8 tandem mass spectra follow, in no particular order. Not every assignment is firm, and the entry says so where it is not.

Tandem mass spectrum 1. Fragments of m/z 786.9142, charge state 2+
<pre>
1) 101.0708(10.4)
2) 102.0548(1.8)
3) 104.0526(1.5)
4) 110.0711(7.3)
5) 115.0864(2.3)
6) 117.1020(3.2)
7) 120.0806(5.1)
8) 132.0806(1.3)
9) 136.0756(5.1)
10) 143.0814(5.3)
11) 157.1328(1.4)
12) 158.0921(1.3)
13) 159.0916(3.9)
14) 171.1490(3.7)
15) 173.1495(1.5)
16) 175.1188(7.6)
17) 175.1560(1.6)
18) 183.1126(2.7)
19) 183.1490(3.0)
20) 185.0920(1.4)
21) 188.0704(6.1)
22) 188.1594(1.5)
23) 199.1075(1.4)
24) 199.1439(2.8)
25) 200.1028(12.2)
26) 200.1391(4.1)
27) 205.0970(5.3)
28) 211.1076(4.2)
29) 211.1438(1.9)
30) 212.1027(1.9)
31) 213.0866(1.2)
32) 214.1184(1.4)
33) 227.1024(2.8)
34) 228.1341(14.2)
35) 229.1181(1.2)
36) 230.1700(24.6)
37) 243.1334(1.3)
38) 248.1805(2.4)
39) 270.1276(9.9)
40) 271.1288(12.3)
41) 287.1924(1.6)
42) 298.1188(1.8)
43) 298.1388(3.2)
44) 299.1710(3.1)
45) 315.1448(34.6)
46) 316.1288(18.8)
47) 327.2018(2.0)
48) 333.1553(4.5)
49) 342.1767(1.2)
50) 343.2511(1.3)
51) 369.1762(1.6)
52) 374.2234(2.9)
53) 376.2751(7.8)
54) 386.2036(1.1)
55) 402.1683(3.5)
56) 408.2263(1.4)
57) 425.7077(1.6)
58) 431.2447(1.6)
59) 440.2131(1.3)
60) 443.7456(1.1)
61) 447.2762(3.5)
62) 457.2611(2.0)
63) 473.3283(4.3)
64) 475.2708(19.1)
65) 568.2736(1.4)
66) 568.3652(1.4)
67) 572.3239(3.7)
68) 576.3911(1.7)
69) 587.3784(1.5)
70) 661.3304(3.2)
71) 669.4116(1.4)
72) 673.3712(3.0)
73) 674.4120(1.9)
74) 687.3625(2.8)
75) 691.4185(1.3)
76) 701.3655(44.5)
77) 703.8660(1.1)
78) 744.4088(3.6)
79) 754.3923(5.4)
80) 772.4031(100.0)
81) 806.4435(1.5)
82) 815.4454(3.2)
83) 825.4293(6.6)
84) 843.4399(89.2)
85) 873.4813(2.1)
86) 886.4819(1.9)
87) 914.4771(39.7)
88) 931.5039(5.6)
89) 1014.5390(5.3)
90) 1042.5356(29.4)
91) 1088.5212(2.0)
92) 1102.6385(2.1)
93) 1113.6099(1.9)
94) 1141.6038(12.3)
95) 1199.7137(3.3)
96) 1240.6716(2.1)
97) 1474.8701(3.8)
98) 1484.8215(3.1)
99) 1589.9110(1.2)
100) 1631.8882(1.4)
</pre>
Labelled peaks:
  205.0970 y1
  333.1553 y2
  287.1924 b1
  374.2234 b2
  475.2708 b3
  572.3239 b4
  701.3655 b5
  772.4031 b6
  843.4399 b7
  914.4771 b8
  1042.5356 b9
  1141.6038 b10
  1240.6716 b11
  315.1448 y2-H2O
  316.1288 y2-NH3
  457.2611 b3-H2O
  754.3923 b6-H2O
  825.4293 b7-H2O
  447.2762 a3
  673.3712 a5
  744.4088 a6
  815.4454 a7
  886.4819 a8
  1014.5390 a9
  1113.6099 a10
  115.0864 internal AA-CO
  143.0814 internal AA
  171.1490 internal VV-CO
  199.1075 internal TP
  199.1439 internal VV
  200.1028 internal AQ
  200.1391 internal QV-CO
  214.1184 internal AAA
  227.1024 internal PE
  228.1341 internal QV
  298.1388 internal PEA
  299.1710 internal AQV
  327.2018 internal QVV
  342.1767 internal AAAQ
  369.1762 internal PEAA
  440.2131 internal PEAAA
  568.2736 internal PEAAAQ
  101.0708 immonium Q
  102.0548 immonium E
  159.0916 immonium W
  230.1700 intact tag
Peptide: (tmt)-GSTPEAAAQVVQW
Estimated confidence: confident
Alternatives: -

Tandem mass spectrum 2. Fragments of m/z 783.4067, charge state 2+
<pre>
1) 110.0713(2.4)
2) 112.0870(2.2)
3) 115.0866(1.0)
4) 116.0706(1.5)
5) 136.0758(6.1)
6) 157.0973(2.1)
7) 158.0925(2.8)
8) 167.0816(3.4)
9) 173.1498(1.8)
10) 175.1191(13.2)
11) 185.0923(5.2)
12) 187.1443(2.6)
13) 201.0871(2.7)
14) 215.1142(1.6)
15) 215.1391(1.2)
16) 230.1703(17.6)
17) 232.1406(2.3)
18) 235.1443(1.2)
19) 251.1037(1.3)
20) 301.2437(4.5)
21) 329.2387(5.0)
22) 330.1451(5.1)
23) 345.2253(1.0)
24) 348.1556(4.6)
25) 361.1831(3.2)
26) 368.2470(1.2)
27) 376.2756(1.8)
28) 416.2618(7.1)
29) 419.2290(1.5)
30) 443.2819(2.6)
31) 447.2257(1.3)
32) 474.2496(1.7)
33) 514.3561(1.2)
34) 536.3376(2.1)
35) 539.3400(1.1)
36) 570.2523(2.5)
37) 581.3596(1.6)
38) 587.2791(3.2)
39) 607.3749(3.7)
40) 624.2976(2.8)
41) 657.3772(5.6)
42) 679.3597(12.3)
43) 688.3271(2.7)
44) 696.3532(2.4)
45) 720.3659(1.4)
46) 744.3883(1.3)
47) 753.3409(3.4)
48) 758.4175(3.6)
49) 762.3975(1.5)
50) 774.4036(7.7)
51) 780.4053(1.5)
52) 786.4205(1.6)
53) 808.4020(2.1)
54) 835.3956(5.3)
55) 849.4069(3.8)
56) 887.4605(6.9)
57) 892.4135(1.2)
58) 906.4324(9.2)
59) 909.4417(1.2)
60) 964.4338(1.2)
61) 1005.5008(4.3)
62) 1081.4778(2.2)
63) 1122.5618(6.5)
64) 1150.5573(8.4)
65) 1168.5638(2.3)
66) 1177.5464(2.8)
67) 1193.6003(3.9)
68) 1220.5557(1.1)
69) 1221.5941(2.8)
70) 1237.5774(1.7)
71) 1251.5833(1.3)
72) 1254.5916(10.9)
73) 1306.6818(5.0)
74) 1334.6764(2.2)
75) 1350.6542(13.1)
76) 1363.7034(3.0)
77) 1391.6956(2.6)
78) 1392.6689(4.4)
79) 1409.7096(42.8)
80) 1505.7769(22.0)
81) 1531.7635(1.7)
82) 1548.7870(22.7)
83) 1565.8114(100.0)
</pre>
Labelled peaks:
  175.1191 y1
  232.1406 y2
  345.2253 y3
  416.2618 y4
  758.4175 y8
  887.4605 y9
  1237.5774 y12
  329.2387 b1
  443.2819 b2
  679.3597 b4
  808.4020 b5
  1150.5573 b9
  1221.5941 b10
  1334.6764 b11
  1391.6956 b12
  158.0925 y1-NH3
  215.1142 y2-NH3
  1220.5557 y12-NH3
  301.2437 a1
  514.3561 a3
  780.4053 a5
  1122.5618 a9
  1193.6003 a10
  1306.6818 a11
  1363.7034 a12
  774.4036 prec-H2O++
  1565.8114 prec
  112.0870 immonium R-NH3
  230.1703 intact tag
Peptide: (tmt)-VNVDEVGGEALGR plus a sodium ion in place of a proton (+21.982 Da), site not determined
Estimated confidence: fairly confident
Alternatives: -

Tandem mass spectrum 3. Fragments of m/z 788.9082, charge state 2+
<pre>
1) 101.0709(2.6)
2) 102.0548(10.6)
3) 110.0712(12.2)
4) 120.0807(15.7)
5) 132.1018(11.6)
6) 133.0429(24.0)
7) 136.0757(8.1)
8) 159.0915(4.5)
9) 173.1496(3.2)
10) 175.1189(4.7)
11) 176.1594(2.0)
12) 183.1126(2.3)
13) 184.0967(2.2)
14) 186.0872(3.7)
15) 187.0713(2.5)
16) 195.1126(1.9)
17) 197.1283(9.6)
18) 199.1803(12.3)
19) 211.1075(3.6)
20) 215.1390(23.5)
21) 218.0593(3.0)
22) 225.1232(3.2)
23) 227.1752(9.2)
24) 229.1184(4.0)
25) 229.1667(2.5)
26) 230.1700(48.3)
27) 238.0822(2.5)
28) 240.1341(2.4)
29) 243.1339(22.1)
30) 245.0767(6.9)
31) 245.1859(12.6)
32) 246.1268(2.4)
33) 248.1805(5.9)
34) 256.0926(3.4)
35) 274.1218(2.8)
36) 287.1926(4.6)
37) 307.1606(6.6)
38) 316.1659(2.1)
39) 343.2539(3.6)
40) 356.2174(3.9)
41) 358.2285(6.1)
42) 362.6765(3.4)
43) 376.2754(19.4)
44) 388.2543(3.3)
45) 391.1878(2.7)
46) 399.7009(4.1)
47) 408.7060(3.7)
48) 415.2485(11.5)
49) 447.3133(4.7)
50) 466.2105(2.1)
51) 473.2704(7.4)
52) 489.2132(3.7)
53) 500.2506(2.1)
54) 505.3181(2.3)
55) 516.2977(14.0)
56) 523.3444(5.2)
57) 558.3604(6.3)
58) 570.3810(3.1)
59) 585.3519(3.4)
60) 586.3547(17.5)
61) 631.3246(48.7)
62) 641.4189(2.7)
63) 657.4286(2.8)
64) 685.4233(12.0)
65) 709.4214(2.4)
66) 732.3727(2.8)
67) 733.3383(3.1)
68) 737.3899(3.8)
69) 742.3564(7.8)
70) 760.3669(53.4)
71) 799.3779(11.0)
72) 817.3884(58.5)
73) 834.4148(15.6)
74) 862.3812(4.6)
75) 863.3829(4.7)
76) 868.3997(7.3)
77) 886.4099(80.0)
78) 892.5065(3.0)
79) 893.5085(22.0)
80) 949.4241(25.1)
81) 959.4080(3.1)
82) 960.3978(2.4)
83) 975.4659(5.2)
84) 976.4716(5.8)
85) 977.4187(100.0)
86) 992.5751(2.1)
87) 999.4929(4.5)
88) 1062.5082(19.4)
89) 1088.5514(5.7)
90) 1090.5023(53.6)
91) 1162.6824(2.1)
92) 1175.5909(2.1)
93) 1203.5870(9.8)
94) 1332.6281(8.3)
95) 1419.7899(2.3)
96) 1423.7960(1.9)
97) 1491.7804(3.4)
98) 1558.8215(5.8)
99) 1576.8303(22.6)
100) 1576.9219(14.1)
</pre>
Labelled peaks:
  132.1018 y1
  245.1859 y2
  287.1926 b1
  358.2285 b2
  415.2485 b3
  516.2977 b4
  631.3246 b5
  760.3669 b6
  817.3884 b7
  977.4187 b8
  1090.5023 b9
  1203.5870 b10
  1332.6281 b11
  227.1752 y2-H2O
  356.2174 y3-H2O
  742.3564 b6-H2O
  799.3779 b7-H2O
  959.4080 b8-H2O
  732.3727 a6
  949.4241 a8
  1062.5082 a9
  1175.5909 a10
  102.0548 immonium E
  133.0429 immonium C(cam)
  230.1700 intact tag
Peptide: (tmt)-GAGTDEGC(cam)LIEIL
Estimated confidence: confident
Alternatives: -

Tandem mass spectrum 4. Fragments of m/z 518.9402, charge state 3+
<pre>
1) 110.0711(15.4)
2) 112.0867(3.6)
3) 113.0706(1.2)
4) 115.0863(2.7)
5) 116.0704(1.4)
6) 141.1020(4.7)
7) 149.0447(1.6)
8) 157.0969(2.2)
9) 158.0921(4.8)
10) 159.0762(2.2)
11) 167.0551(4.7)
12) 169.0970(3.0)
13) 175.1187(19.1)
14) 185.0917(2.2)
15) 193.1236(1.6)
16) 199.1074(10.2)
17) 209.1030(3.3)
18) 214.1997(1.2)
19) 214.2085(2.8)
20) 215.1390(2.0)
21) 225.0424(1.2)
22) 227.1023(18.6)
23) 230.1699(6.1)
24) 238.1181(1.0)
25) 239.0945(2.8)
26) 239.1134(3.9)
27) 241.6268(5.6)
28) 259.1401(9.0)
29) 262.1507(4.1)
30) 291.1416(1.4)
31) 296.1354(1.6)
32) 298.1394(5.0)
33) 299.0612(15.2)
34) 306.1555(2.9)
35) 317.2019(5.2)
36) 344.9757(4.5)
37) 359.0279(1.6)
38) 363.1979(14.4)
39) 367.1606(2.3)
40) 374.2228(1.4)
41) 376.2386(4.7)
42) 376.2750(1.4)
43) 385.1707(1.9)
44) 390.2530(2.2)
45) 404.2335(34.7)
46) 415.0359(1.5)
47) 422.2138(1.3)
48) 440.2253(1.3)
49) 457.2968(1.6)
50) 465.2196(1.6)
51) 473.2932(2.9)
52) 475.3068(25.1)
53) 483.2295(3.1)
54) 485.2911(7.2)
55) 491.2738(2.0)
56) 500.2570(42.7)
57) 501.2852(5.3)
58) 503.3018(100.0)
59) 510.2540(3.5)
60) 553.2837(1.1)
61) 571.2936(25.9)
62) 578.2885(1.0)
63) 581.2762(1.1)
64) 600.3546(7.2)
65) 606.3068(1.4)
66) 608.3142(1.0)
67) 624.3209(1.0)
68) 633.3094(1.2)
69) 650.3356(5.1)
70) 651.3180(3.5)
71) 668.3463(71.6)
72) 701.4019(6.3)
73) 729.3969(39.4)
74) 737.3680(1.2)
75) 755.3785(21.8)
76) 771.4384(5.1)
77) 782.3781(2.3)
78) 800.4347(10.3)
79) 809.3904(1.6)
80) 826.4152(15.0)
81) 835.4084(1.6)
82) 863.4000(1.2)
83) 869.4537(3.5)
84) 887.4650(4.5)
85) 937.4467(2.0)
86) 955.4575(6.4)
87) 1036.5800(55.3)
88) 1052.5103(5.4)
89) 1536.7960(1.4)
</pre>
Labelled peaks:
  175.1187 y1
  262.1507 y2
  363.1979 y3
  500.2570 y4
  571.2936 y5
  668.3463 y6
  755.3785 y7
  826.4152 y8
  955.4575 y9
  1052.5103 y10
  317.2019 b1
  404.2335 b2
  503.3018 b3
  600.3546 b4
  729.3969 b5
  800.4347 b6
  887.4650 b7
  158.0921 y1-NH3
  483.2295 y4-NH3
  241.6268 y4-H2O++
  553.2837 y5-H2O
  650.3356 y6-H2O
  651.3180 y6-NH3
  737.3680 y7-H2O
  809.3904 y8-NH3
  937.4467 y9-H2O
  485.2911 b3-H2O
  869.4537 b7-H2O
  376.2386 a2
  475.3068 a3
  701.4019 a5
  141.1020 internal PA-CO
  157.0969 internal SP-CO
  159.0762 internal AS
  169.0970 internal PA
  185.0917 internal SP
  199.1074 internal PE-CO
  209.1030 internal AH
  227.1023 internal PE
  239.1134 internal HT
  298.1394 internal PEA
  306.1555 internal PAH
  385.1707 internal PEAS
  110.0711 immonium H
  112.0867 immonium R-NH3
  230.1699 intact tag
Peptide: (tmt)-SSVPEASPAHTSR
Estimated confidence: confident
Alternatives: -

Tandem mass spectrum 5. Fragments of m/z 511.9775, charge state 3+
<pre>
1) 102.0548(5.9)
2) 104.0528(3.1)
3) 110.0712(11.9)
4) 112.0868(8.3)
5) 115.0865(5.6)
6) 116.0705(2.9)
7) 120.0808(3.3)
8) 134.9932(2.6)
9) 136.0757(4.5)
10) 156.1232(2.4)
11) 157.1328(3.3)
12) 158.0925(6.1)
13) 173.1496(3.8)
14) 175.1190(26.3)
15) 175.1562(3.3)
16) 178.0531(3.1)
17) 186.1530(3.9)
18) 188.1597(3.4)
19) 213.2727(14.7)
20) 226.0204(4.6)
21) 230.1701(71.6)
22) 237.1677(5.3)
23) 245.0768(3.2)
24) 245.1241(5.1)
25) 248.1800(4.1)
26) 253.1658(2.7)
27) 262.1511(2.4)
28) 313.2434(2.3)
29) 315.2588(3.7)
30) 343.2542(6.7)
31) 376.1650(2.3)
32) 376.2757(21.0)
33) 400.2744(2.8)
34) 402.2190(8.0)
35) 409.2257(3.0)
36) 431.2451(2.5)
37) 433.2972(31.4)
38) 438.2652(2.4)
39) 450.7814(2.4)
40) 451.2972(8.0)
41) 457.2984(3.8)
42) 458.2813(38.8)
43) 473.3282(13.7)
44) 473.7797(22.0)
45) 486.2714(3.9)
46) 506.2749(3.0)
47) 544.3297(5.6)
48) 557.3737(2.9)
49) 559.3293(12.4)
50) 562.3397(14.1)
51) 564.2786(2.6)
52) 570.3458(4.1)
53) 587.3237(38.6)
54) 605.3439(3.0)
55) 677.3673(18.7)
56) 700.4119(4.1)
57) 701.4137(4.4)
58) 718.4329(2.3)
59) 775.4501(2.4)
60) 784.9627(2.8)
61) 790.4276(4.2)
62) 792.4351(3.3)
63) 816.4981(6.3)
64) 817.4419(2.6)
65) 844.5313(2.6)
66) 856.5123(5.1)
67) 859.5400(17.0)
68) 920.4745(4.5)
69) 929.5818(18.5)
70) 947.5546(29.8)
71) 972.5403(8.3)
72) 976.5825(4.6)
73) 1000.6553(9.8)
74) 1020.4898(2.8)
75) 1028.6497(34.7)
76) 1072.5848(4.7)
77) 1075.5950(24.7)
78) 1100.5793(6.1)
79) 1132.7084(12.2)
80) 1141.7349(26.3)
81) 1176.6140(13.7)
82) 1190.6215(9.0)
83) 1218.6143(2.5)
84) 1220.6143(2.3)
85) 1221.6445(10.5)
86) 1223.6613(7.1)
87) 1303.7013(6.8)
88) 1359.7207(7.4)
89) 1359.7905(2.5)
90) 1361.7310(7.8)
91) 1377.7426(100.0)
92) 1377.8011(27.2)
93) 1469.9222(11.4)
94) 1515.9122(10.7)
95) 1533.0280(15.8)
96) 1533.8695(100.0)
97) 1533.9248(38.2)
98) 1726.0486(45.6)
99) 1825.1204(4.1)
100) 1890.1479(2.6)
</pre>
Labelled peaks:
  175.1190 y1
  262.1511 y2
  506.2749 y4
  605.3439 y5
  718.4329 y6
  775.4501 y7
  1132.7084 y8
  402.2190 b2
  816.4981 b4
  929.5818 b5
  1028.6497 b6
  1141.7349 b7
  158.0925 y1-NH3
  245.1241 y2-NH3
  376.1650 y3-NH3
  700.4119 y6-H2O
  1000.6553 a6
  1533.9248 prec
  104.0528 immonium M
  112.0868 immonium R-NH3
  230.1701 intact tag
Peptide: (tmt)-GDK(tmt)GLVLMSR
Estimated confidence: confident
Alternatives: -

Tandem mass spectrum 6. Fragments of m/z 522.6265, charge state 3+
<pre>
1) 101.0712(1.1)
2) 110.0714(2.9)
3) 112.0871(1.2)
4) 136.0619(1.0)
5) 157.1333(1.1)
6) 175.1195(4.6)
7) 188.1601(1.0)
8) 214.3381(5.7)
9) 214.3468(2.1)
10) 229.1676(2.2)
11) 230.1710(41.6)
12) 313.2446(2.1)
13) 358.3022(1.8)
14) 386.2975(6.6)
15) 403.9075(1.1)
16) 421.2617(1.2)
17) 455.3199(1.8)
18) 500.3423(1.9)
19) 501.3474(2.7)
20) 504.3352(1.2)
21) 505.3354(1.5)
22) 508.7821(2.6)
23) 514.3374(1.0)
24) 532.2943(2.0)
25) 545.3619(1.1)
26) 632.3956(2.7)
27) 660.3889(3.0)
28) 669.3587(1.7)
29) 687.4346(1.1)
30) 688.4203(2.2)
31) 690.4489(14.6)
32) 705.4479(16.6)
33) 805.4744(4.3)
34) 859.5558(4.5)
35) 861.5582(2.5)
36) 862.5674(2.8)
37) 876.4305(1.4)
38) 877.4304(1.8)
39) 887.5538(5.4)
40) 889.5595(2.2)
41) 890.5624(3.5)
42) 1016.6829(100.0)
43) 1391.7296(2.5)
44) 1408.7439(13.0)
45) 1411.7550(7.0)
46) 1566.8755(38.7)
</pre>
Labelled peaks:
  175.1195 y1
  690.4489 y4
  805.4744 y5
  532.2943 b3
  876.4305 b6
  101.0712 immonium Q
  112.0871 immonium R-NH3
  230.1710 intact tag
Peptide: (tmt)-SSQTQN(deam)K(tmt)ASR
Estimated confidence: leaning
Alternatives: -

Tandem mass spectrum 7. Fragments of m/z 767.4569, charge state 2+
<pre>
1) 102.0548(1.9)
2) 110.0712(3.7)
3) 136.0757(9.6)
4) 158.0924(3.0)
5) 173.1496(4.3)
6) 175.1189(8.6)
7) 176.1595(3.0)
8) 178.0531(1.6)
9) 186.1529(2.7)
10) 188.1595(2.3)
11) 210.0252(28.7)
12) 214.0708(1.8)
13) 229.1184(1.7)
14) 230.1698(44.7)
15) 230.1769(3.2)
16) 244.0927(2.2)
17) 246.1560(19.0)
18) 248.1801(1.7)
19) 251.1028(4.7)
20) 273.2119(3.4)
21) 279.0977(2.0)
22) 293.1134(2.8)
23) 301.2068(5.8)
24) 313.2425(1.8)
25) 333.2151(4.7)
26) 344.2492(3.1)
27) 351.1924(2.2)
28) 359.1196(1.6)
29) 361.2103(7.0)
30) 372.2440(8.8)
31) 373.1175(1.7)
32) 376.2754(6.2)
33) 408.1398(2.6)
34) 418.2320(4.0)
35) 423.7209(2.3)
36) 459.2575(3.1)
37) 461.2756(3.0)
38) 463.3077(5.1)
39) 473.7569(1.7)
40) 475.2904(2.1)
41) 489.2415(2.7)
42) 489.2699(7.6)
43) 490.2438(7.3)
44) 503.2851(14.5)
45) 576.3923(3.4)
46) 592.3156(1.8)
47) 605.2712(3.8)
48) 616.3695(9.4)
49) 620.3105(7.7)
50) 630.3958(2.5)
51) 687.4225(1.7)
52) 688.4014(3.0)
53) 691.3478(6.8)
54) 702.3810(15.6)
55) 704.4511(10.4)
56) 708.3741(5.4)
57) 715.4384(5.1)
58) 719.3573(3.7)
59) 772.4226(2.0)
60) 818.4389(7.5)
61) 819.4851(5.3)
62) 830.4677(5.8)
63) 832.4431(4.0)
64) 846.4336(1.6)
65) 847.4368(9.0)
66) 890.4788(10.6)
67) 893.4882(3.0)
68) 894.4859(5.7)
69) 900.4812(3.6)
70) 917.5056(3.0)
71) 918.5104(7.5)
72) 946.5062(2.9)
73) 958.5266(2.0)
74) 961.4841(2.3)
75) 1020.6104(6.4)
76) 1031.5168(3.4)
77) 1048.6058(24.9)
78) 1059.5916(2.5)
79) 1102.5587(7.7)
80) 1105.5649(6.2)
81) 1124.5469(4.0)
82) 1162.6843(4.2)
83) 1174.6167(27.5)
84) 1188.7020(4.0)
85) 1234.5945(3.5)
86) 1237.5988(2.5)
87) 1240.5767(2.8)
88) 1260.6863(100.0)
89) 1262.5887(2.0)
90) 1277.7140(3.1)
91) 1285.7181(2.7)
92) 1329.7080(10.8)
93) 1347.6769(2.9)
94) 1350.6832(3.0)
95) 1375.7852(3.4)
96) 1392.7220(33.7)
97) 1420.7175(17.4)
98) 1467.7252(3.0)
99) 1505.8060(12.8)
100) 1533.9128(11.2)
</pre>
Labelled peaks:
  376.2754 y1
  463.3077 y2
  576.3923 y3
  704.4511 y4
  819.4851 y5
  1162.6843 y8
  301.2068 b1
  372.2440 b2
  503.2851 b3
  616.3695 b4
  715.4384 b5
  830.4677 b6
  958.5266 b7
  687.4225 y4-NH3
  273.2119 a1
  344.2492 a2
  475.2904 a3
  1533.9128 prec
  230.1698 intact tag
Peptide: (tmt)-AAMIVN(deam)QLSK(tmt)
Estimated confidence: fairly confident
Alternatives: -

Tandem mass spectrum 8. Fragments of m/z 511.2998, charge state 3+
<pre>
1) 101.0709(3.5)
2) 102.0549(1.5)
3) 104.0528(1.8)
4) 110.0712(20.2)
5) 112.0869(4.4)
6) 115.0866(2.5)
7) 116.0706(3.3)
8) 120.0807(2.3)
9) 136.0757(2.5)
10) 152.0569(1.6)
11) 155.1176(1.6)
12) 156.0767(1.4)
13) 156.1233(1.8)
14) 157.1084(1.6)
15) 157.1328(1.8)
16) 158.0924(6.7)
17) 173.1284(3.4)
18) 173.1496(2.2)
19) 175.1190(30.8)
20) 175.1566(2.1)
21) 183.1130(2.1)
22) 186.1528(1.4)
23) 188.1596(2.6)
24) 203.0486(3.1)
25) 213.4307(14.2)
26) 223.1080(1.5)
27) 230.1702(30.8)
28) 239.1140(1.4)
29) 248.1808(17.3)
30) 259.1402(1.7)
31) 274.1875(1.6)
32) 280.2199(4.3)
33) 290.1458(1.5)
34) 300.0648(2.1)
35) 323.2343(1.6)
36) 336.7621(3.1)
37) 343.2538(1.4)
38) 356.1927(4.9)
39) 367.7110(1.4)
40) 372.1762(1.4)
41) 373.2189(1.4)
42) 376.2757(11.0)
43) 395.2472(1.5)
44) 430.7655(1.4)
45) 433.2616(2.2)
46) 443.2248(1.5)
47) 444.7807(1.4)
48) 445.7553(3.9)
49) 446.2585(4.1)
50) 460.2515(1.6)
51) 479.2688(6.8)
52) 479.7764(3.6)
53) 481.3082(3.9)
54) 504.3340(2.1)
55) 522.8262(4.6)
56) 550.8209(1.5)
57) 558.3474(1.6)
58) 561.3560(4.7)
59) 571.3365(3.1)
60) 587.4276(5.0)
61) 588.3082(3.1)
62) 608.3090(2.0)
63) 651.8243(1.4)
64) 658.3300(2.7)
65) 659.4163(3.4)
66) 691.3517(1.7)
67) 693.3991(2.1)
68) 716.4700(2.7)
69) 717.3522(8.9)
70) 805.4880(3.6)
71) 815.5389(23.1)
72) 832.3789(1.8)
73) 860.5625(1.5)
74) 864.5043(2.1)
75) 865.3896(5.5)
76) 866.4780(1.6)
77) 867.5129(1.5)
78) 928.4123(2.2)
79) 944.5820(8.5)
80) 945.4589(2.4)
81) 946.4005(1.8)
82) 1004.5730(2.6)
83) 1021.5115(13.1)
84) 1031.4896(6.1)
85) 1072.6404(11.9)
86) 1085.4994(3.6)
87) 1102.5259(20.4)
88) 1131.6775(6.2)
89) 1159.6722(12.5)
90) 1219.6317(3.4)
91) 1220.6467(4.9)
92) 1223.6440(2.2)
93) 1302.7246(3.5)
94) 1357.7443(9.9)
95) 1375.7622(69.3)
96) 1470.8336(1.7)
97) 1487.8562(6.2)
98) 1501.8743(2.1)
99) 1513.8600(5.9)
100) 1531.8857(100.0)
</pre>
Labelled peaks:
  175.1190 y1
  373.2189 y3
  460.2515 y4
  588.3082 y5
  717.3522 y6
  832.3789 y7
  945.4589 y8
  587.4276 b1
  815.5389 b3
  944.5820 b4
  1072.6404 b5
  1159.6722 b6
  157.1084 y1-H2O
  158.0924 y1-NH3
  259.1402 y2-NH3
  356.1927 y3-NH3
  443.2248 y4-NH3
  571.3365 b6-H2O++
  1131.6775 a6
  1531.8857 prec
  101.0709 immonium Q
  102.0549 immonium E
  112.0869 immonium R-NH3
  230.1702 intact tag
Peptide: (tmt)-K(tmt)LN(deam)EQSPTR
Estimated confidence: confident
Alternatives: -

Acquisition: Sample species: Homo sapiens. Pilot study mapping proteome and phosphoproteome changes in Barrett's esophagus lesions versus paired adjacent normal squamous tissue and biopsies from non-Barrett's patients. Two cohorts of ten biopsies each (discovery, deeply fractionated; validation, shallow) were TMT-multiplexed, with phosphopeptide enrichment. Enzymatic digestion was performed using trypsin. Instrument used: Q Exactive HF-X. Note that fragments of known charge are reported as if singly charged.